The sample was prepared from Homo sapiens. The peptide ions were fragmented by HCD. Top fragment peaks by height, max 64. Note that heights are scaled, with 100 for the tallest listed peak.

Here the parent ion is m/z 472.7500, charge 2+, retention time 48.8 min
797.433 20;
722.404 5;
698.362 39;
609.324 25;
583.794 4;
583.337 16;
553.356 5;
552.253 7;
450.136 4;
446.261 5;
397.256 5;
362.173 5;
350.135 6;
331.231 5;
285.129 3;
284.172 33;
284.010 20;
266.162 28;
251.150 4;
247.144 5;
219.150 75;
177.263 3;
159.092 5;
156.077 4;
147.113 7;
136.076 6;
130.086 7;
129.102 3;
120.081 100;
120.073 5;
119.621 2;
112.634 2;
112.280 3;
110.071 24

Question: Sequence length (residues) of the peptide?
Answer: Residues: 7.

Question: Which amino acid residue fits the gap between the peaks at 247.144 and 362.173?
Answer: Observed 115.029, residue mass 115.027, matched to aspartate (D).

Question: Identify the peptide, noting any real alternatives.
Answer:
- FVDWIHK 90%

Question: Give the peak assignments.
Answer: 110.071 imm H; 120.081 imm F; 129.102 y1-H2O; 130.086 y1-NH3; 147.113 y1; 159.092 imm W; 219.150 a2; 247.144 b2; 251.150 int. IH; 266.162 y2-H2O; 284.172 y2; 362.173 b3; 397.256 y3; 583.337 y4; 698.362 y5; 797.433 y6

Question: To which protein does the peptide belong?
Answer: Putative macrophage stimulating 1-like protein (MST1L, Q2TV78), residues 704 to 710 (shared; other genes: 1).

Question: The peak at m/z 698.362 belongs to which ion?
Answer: m/z 698.362 is assigned as y5, that is, the last 5 residues (DWIHK), charge 1+.